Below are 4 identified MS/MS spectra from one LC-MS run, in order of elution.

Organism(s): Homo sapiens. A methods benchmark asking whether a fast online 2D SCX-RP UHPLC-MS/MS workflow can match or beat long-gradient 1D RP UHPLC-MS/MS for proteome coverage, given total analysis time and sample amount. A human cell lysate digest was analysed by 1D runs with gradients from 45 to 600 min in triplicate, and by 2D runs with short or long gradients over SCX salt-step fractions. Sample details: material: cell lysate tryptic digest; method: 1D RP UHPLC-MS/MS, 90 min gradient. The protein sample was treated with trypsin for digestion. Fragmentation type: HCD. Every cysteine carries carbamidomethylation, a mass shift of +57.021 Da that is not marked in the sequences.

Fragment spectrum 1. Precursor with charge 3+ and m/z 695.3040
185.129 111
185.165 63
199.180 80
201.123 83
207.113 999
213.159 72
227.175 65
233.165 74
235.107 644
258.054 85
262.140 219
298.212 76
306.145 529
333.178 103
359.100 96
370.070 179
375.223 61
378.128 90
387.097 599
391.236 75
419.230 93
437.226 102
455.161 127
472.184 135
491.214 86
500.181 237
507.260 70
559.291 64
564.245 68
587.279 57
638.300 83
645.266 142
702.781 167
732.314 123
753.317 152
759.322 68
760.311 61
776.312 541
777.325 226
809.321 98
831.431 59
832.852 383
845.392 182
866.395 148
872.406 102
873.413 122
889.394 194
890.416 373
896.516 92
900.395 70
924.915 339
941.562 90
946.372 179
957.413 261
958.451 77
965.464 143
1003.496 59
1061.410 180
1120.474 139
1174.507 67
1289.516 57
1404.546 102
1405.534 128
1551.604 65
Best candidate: SFALLFDDIDHNMCAADK as its M+1 isotope - 90%
Identified fragments:
185.129 111 int AL
185.165 63 unknown
199.180 80 int LL-28
201.123 83 unknown
207.113 999 a2
213.159 72 unknown
227.175 65 int LL
233.165 74 unknown
235.107 644 b2
258.054 85 unknown
262.140 219 y2
298.212 76 int ALL
306.145 529 b3
333.178 103 y3
359.100 96 unknown
370.070 179 unknown
375.223 61 unknown
378.128 90 int FDD
387.097 599 unknown
391.236 75 a4
419.230 93 b4
437.226 102 unknown
455.161 127 unknown
472.184 135 unknown
491.214 86 int LFDD
500.181 237 unknown
507.260 70 unknown
559.291 64 unknown
564.245 68 y5
587.279 57 unknown
638.300 83 unknown
645.266 142 y11^2
702.781 167 y12^2
732.314 123 unknown
753.317 152 unknown
759.322 68 unknown
760.311 61 unknown
776.312 541 y13^2
777.325 226 unknown
809.321 98 y7
831.431 59 unknown
832.852 383 y14^2
845.392 182 unknown
866.395 148 unknown
872.406 102 unknown
873.413 122 unknown
889.394 194 y15^2
890.416 373 unknown
896.516 92 unknown
900.395 70 unknown
924.915 339 y16^2
941.562 90 unknown
946.372 179 y8
957.413 261 unknown
958.451 77 unknown
965.464 143 unknown
1003.496 59 unknown
1061.410 180 y9
1120.474 139 unknown
1174.507 67 y10
1289.516 57 y11
1404.546 102 y12
1405.534 128 unknown
1551.604 65 y13

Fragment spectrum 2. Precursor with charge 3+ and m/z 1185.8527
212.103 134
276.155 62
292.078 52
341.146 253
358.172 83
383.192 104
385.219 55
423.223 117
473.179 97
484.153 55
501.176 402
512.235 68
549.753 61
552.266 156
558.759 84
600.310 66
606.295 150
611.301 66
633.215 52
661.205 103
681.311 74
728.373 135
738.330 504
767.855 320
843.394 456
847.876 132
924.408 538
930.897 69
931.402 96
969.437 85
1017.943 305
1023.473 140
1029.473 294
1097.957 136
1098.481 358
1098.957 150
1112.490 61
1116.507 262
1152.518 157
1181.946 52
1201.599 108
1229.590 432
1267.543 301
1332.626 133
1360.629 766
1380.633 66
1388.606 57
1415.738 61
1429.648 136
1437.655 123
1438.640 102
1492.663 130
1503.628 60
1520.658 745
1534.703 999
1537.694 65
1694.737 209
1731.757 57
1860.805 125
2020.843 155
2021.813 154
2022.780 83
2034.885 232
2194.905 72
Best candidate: RVETNQDWSLMCPNECPGLDEVWGEEFEK as its M+1 isotope - 90%
Identified fragments:
212.103 134 int PN
276.155 62 y2
292.078 52 int MC
341.146 253 int PNE
358.172 83 unknown
383.192 104 int PGLD
385.219 55 b3
423.223 117 y3
473.179 97 unknown
484.153 55 unknown
501.176 402 int CPNE
512.235 68 int PGLDE
549.753 61 b9-18^2
552.266 156 y4
558.759 84 b9^2
600.310 66 b5
606.295 150 b10-18^2
611.301 66 int PGLDEV
633.215 52 unknown
661.205 103 unknown
681.311 74 y5
728.373 135 b6
738.330 504 y6
767.855 320 y13^2
843.394 456 b7
847.876 132 y14^2
924.408 538 y7
930.897 69 b15^2
931.402 96 b15^2 M+1
969.437 85 unknown
1017.943 305 y17^2
1023.473 140 y8
1029.473 294 b8
1097.957 136 y18^2
1098.481 358 unknown
1098.957 150 unknown
1112.490 61 unknown
1116.507 262 b9
1152.518 157 y9
1181.946 52 unknown
1201.599 108 a10
1229.590 432 b10
1267.543 301 y10
1332.626 133 unknown
1360.629 766 b11
1380.633 66 y11
1388.606 57 unknown
1415.738 61 unknown
1429.648 136 unknown
1437.655 123 y12
1438.640 102 unknown
1492.663 130 a12
1503.628 60 b12-17
1520.658 745 b12
1534.703 999 y13
1537.694 65 unknown
1694.737 209 y14
1731.757 57 b14
1860.805 125 b15
2020.843 155 b16
2021.813 154 unknown
2022.780 83 unknown
2034.885 232 y17
2194.905 72 y18

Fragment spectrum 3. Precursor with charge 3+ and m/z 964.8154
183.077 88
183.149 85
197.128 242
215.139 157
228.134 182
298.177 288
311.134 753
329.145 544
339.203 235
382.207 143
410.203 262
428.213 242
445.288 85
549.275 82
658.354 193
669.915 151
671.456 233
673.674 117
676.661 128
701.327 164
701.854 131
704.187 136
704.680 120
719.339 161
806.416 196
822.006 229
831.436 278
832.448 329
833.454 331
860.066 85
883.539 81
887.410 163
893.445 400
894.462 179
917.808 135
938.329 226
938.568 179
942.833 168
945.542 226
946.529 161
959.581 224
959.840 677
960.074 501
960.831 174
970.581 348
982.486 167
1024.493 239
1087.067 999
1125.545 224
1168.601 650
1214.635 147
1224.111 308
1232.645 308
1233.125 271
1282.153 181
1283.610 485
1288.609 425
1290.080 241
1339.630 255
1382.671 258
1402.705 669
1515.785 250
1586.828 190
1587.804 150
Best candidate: EAQVQYPLQTFAIGMEDSPDLLAARK as its M+1 isotope - 90%
Identified fragments:
183.077 88 b2-18
183.149 85 unknown
197.128 242 unknown
215.139 157 unknown
228.134 182 int QV
298.177 288 unknown
311.134 753 b3-18
329.145 544 b3
339.203 235 int PLQ
382.207 143 unknown
410.203 262 b4-18
428.213 242 b4
445.288 85 y4
549.275 82 unknown
658.354 193 int PLQTFA
669.915 151 unknown
671.456 233 y6
673.674 117 unknown
676.661 128 unknown
701.327 164 b6-18
701.854 131 y13^2
704.187 136 unknown
704.680 120 unknown
719.339 161 b6
806.416 196 unknown
822.006 229 unknown
831.436 278 unknown
832.448 329 unknown
833.454 331 unknown
860.066 85 unknown
883.539 81 y8
887.410 163 unknown
893.445 400 unknown
894.462 179 unknown
917.808 135 unknown
938.329 226 unknown
938.568 179 unknown
942.833 168 unknown
945.542 226 unknown
946.529 161 unknown
959.581 224 unknown
959.840 677 unknown
960.074 501 unknown
960.831 174 unknown
970.581 348 y9
982.486 167 unknown
1024.493 239 unknown
1087.067 999 y20^2
1125.545 224 unknown
1168.601 650 y21^2
1214.635 147 y11
1224.111 308 y22-17^2
1232.645 308 y22^2
1233.125 271 unknown
1282.153 181 y23^2
1283.610 485 unknown
1288.609 425 b11-17
1290.080 241 unknown
1339.630 255 unknown
1382.671 258 unknown
1402.705 669 y13
1515.785 250 y14
1586.828 190 y15
1587.804 150 unknown

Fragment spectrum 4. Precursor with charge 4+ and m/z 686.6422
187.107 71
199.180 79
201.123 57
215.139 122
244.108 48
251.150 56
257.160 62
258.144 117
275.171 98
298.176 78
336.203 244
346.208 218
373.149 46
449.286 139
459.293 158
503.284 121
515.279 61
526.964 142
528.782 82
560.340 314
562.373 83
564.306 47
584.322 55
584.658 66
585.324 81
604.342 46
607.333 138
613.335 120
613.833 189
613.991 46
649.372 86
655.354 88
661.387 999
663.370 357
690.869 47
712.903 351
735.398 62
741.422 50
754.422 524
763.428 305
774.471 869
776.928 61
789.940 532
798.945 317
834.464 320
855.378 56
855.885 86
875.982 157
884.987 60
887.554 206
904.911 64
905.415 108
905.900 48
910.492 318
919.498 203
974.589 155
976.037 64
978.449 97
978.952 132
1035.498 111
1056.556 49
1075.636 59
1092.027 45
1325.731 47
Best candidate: VVHLLNDQHLGVVTAATSLITTLAQK as its M+1 isotope - 90%
Identified fragments:
187.107 71 unknown
199.180 79 unknown
201.123 57 int VT
215.139 122 int IT
244.108 48 unknown
251.150 56 int HL
257.160 62 y2-18
258.144 117 y2-17
275.171 98 y2
298.176 78 unknown
336.203 244 b3
346.208 218 y3
373.149 46 unknown
449.286 139 b4
459.293 158 y4
503.284 121 unknown
515.279 61 unknown
526.964 142 unknown
528.782 82 b9^2
560.340 314 y5
562.373 83 b5
564.306 47 unknown
584.322 55 unknown
584.658 66 unknown
585.324 81 b10^2
604.342 46 unknown
607.333 138 unknown
613.335 120 unknown
613.833 189 b11^2
613.991 46 unknown
649.372 86 unknown
655.354 88 unknown
661.387 999 y6
663.370 357 b12^2
690.869 47 unknown
712.903 351 b13^2
735.398 62 unknown
741.422 50 unknown
754.422 524 b14-18^2
763.428 305 b14^2
774.471 869 y7
776.928 61 unknown
789.940 532 b15-18^2
798.945 317 b15^2
834.464 320 b16^2
855.378 56 unknown
855.885 86 unknown
875.982 157 b17-18^2
884.987 60 b17^2
887.554 206 y8
904.911 64 unknown
905.415 108 unknown
905.900 48 unknown
910.492 318 unknown
919.498 203 b8
974.589 155 y9
976.037 64 b19-18^2
978.449 97 unknown
978.952 132 unknown
1035.498 111 unknown
1056.556 49 b9
1075.636 59 y10
1092.027 45 unknown
1325.731 47 b12